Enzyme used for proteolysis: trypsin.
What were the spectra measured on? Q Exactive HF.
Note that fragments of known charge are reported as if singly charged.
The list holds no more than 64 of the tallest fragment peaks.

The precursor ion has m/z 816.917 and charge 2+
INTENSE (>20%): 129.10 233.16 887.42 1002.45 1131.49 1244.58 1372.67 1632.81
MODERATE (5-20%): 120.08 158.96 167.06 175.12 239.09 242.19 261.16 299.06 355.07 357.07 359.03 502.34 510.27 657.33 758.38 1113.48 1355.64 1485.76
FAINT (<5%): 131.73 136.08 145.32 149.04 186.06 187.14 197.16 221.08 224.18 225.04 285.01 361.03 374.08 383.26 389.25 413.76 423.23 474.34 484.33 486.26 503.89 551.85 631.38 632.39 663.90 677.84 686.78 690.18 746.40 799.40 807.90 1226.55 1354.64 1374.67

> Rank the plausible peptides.
FIKIEDETFSTFR
Certainty: firm
Lower-ranked matches: none

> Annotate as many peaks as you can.
120.08 F immonium, 175.12 y1, 233.16 a2, 242.19 internal-IK, 261.16 b2, 389.25 b3, 423.23 y3, 474.34 a4, 484.33 b4-H2O, 486.26 internal-KIED, 502.34 b4, 510.27 y4, 631.38 b5, 657.33 y5, 677.84 y11-H2O²⁺, 746.40 b6, 758.38 y6, 887.42 y7, 1002.45 y8, 1113.48 y9-H2O, 1131.49 y9, 1244.58 y10, 1355.64 y11-NH3, 1372.67 y11, 1485.76 y12, 1632.81 parent